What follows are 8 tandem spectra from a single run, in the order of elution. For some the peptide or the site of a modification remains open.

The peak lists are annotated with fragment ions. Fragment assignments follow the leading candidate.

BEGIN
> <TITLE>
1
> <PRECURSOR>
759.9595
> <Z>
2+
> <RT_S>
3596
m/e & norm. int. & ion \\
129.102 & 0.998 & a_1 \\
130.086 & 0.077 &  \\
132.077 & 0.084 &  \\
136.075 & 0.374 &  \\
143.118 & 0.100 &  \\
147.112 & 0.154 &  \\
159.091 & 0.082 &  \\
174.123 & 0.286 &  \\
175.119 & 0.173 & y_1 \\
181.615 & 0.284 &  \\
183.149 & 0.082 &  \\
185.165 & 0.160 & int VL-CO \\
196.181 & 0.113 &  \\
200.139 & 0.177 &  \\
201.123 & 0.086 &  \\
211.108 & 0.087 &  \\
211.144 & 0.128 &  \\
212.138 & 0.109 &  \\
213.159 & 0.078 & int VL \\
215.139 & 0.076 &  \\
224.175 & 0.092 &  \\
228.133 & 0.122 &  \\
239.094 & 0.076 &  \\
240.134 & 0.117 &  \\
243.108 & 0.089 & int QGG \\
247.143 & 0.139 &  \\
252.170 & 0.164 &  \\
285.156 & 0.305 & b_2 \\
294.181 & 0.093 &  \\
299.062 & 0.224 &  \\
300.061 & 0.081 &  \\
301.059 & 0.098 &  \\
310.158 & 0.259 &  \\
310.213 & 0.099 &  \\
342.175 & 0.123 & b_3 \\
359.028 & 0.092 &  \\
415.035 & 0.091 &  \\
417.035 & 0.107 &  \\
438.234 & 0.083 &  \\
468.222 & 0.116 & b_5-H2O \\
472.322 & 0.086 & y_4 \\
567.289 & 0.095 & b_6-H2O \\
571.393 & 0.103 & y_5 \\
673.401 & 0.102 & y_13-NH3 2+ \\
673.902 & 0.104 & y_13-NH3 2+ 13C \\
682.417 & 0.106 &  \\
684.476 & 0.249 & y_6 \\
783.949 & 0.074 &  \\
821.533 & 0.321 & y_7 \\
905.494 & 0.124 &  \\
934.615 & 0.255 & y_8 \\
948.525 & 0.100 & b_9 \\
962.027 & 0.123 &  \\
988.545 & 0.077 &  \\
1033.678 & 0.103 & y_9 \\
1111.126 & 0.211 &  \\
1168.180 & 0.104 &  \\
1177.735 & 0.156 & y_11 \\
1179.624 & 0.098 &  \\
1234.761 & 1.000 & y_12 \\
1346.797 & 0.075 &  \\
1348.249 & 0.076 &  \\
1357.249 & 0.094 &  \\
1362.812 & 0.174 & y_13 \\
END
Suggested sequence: (+57.02)-VQGGSVLHLVLALR
Match confidence: 70%
Next best: other (prob. 30%)
Observed mass: 1517.904 Da

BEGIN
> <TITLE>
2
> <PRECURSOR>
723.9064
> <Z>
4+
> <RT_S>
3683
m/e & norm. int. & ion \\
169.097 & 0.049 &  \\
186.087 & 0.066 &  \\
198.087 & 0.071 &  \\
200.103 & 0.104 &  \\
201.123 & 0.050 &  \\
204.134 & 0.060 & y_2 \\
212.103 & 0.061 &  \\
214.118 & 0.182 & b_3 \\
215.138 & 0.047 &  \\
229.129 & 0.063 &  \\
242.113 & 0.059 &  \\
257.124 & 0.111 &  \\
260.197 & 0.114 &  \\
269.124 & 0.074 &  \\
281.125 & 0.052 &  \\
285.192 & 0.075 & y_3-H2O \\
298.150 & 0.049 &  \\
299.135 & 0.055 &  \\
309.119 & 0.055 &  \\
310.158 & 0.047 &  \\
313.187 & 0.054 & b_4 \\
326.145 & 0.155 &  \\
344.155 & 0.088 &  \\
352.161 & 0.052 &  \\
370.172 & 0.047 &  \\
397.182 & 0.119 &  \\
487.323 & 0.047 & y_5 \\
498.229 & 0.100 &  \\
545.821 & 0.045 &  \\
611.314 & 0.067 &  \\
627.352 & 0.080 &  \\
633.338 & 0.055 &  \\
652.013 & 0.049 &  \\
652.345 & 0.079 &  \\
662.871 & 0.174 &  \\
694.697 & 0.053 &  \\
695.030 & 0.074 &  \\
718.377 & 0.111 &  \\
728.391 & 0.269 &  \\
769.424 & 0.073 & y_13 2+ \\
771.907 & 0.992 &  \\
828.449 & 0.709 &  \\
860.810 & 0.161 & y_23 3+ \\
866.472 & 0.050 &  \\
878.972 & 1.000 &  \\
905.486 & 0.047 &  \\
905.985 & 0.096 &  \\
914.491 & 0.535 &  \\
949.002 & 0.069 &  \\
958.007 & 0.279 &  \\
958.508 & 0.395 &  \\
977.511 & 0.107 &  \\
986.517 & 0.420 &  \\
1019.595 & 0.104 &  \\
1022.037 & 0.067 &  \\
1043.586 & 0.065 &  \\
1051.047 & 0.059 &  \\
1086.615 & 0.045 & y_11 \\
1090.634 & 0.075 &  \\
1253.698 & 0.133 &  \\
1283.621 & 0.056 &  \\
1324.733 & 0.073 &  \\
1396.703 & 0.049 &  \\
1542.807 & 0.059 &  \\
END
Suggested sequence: AAAVPPALVVLSHEPK(+226.08)GAQETIALVGK
Match confidence: 35%
Next best: other (prob. 65%)
Observed mass: 2891.596 Da

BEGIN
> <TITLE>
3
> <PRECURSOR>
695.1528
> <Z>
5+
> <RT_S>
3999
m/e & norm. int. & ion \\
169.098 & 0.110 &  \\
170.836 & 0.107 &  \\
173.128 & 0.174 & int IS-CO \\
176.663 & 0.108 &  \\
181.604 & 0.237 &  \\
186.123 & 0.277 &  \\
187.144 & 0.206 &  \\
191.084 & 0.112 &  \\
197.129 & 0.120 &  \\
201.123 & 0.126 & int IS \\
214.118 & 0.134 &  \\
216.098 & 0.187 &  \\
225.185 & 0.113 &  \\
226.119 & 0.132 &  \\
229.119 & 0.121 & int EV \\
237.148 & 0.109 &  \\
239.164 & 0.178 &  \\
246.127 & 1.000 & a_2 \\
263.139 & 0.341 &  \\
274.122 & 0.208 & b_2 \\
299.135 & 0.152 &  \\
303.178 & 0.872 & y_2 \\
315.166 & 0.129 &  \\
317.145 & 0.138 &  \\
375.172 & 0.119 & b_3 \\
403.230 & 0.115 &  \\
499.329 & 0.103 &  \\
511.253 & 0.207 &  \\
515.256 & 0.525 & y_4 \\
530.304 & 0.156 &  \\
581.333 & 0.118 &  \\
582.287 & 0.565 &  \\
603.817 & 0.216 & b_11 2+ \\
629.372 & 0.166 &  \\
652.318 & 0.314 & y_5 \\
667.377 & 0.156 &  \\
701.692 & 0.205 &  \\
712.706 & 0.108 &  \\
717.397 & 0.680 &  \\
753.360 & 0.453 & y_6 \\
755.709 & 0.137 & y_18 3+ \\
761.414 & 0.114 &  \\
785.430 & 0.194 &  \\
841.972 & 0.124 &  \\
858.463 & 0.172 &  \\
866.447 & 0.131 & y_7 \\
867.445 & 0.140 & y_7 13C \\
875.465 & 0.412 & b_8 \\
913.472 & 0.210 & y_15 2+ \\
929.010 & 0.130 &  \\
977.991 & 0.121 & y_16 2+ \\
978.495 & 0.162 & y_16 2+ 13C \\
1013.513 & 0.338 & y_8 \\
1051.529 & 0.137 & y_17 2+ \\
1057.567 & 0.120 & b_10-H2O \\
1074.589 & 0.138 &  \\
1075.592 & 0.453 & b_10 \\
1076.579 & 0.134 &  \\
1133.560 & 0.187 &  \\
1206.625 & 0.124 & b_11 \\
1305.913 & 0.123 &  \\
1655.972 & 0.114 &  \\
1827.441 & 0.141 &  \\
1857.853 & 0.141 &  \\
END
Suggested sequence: C(+57.02)ITIKSTAISMYFEVEEKDLVFITHPDQR at M+1
Match confidence: 99%
Next best: nothing close
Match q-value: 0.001 | Protein match: Eukaryotic translation elongation factor 2 (eEF2, P13060) | Residues: 67-95 | Observed mass: 3470.728 Da (M+1 peak)

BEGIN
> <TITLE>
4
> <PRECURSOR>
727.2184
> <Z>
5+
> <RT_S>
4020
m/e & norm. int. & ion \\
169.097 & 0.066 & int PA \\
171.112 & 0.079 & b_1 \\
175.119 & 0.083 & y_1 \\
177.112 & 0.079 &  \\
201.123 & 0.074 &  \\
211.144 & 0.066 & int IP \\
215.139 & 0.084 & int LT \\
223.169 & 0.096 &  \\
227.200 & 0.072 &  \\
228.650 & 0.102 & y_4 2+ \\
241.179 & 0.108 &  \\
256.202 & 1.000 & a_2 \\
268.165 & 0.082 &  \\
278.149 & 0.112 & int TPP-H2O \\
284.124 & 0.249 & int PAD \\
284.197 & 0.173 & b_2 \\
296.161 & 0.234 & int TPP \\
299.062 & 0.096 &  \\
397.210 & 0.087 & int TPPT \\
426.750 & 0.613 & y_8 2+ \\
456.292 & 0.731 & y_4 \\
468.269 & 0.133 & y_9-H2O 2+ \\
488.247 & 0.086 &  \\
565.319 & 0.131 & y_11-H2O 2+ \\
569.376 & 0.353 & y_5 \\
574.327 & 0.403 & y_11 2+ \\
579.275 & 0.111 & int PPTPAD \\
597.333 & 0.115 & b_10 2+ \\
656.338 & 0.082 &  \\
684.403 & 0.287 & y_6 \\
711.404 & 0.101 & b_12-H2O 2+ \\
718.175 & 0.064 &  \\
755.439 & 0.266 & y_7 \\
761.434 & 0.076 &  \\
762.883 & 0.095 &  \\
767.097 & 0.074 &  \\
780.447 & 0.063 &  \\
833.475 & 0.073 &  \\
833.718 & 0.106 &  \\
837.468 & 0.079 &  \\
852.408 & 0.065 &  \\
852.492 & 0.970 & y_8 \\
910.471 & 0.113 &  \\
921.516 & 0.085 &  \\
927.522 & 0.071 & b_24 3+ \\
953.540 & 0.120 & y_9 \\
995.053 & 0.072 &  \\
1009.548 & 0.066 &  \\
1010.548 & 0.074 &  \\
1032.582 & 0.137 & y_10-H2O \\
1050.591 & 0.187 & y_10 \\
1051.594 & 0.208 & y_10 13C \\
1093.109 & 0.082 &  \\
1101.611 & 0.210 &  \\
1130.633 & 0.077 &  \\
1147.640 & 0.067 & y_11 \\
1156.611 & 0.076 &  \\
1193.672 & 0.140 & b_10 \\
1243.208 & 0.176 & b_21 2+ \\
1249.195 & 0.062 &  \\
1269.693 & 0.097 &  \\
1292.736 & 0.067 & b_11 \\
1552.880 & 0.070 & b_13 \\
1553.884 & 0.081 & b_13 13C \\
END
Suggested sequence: (+57.02)-LLTQARPQLDVFLKYAKVELTPPTPADIPAIR
Match confidence: 40%
Next best: other (prob. 60%)
Observed mass: 3631.056 Da

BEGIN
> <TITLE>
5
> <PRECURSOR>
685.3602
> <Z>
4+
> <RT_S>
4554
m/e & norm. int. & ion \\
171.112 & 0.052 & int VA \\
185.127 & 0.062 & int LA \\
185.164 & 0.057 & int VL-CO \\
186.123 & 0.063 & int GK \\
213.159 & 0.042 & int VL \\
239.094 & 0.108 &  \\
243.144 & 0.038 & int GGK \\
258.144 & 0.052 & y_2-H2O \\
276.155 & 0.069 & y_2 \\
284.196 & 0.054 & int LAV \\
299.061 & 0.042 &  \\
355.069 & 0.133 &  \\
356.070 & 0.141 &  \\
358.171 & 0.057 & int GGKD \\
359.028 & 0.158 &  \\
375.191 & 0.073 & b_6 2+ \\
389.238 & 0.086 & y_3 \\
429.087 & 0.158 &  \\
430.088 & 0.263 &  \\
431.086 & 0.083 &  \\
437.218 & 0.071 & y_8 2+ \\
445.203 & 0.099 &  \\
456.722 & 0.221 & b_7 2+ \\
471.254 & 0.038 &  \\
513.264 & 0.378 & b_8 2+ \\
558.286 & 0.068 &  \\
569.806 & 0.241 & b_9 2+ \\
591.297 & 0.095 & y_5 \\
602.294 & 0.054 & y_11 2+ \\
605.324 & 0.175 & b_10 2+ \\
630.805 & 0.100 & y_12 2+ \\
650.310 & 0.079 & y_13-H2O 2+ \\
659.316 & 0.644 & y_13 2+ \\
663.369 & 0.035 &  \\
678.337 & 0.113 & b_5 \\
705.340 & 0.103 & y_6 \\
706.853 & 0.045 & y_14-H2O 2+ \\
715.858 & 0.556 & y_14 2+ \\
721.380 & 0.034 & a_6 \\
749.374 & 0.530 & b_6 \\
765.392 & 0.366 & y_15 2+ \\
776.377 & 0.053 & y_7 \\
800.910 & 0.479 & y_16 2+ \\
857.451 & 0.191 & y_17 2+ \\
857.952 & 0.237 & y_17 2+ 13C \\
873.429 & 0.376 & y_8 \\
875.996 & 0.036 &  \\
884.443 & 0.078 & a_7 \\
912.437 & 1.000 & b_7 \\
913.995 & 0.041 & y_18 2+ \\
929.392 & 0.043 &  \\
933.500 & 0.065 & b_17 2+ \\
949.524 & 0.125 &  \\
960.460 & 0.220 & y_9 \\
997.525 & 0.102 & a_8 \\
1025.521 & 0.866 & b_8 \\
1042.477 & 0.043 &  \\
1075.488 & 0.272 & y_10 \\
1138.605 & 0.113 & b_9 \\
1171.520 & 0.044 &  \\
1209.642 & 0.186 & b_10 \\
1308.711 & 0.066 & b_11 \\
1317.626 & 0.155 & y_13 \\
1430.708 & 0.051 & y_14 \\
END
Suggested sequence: M(+57.02)RYVAAYLLAVLGGKDSPANSDLEK
Match confidence: 40%
Next best: (+57.02)-MRYVAAYLLAVLGGKDSPANSDLEK (prob. 5%); other (prob. 55%)
Observed mass: 2737.412 Da

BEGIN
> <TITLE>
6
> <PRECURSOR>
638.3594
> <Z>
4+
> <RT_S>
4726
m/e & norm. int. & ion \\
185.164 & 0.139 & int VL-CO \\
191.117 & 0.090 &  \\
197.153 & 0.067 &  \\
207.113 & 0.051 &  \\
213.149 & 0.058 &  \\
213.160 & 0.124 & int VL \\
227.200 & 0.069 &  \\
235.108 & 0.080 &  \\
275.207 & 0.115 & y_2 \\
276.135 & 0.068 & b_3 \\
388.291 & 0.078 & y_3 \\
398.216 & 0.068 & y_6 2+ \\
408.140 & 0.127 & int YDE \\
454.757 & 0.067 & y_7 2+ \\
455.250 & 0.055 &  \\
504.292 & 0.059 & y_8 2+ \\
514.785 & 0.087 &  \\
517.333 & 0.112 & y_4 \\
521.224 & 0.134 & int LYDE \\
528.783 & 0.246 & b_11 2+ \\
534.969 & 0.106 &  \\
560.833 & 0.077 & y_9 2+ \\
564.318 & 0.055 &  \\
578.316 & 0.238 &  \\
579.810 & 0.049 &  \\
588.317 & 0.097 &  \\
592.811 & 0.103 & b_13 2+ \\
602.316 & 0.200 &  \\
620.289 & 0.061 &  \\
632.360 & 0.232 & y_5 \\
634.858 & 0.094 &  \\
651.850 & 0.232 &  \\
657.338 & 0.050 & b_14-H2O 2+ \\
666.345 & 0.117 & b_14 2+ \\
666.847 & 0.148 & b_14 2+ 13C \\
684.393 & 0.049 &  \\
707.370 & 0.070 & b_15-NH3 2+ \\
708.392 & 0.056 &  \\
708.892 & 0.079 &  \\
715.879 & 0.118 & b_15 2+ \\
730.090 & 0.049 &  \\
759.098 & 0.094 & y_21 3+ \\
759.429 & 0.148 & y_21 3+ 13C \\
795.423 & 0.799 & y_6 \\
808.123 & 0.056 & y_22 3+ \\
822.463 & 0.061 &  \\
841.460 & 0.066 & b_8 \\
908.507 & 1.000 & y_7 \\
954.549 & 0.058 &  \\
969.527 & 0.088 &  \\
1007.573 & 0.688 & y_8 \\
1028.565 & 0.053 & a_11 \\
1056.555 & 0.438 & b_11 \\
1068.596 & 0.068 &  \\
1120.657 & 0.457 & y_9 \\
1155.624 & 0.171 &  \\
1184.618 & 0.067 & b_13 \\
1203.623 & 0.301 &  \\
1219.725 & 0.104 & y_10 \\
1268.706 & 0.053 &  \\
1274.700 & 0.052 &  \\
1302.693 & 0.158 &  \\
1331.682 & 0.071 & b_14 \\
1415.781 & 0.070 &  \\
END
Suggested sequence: GAFS(-18.01)NILRGTGGAFVLVLYDEIKK
Match confidence: 50%
Next best: GAFSNILRGT(-18.01)GGAFVLVLYDEIKK (prob. 35%); other (prob. 15%)
Protein match: ADP,ATP carrier protein (sesB, Q26365) | Residues: 287-310 | Observed mass: 2549.408 Da

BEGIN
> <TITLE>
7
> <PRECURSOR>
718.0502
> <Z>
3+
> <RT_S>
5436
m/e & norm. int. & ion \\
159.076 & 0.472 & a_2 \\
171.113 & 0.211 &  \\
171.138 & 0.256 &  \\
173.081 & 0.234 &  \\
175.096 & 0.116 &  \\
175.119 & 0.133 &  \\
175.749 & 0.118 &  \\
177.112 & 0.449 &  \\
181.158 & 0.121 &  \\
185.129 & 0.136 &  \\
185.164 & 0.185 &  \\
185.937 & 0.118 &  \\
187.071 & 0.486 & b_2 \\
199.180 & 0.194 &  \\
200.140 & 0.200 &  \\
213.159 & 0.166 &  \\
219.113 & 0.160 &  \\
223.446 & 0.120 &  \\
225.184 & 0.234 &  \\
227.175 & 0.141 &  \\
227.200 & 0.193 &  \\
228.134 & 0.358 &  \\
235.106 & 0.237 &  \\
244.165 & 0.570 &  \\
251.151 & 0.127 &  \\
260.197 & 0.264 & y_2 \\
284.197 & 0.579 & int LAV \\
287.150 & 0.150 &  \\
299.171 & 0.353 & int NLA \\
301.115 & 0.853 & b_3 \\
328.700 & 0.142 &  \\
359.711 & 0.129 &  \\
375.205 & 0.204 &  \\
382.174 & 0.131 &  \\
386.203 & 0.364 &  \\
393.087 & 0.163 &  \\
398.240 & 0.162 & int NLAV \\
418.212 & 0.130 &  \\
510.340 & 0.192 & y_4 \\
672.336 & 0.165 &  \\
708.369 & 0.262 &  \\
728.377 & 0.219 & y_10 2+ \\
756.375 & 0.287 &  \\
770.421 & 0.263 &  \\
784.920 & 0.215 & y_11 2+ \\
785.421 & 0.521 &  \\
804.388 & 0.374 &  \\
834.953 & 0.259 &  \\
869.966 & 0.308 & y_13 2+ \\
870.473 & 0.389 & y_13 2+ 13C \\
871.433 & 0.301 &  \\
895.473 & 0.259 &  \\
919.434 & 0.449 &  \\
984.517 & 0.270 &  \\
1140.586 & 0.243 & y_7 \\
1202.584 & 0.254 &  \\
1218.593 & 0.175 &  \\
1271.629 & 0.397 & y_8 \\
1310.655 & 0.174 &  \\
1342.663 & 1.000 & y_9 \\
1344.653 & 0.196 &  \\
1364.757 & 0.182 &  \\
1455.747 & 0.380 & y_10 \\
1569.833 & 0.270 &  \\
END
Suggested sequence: GENLAVLIAMK(+226.08)M(+15.99)EHILK
Match confidence: 65%
Next best: GENLAVLIAM(+15.99)K(+226.08)MEHILK (prob. 25%)
Protein match: GM14617p (Mccc1, Q9V9T5) | Residues: 648-664 | Observed mass: 2151.129 Da

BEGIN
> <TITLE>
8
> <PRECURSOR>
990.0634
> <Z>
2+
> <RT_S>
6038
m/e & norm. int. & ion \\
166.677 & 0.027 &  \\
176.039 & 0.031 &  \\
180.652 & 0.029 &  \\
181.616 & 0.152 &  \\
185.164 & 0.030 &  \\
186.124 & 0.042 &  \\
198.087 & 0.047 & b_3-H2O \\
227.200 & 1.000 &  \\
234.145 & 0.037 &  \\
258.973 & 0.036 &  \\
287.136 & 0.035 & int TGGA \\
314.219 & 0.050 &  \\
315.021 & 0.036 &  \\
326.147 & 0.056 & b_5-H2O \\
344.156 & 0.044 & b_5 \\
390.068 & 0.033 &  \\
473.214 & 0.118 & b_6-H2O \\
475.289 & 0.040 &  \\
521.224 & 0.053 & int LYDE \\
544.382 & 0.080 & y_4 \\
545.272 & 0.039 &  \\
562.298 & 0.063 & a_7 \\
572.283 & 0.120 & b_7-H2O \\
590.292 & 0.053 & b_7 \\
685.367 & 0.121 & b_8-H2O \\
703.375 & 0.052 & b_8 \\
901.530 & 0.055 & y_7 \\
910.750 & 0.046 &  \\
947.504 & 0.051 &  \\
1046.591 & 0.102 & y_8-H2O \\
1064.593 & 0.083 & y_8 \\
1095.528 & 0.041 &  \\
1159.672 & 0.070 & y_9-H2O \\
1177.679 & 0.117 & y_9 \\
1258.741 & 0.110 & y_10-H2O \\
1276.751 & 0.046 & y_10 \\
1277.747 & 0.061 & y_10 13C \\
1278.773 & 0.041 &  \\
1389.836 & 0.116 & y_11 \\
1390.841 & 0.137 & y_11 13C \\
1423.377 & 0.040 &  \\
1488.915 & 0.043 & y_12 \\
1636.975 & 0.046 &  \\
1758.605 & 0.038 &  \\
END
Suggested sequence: GTGGAFVLVLYDEIK(+57.02)KVL
Match confidence: 20%
Next best: GTGGAFVLVLYDEIKK(+57.02)VL (prob. 20%); other (prob. 60%)
Observed mass: 1978.112 Da

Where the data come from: This sample is of Drosophila melanogaster origin. Sample conditions: material: ovary; extract: streptavidin-enriched biotinylated peptides. Peptides were generated by digestion with trypsin. Peptides were fragmented with HCD and the spectra were recorded on Orbitrap Eclipse.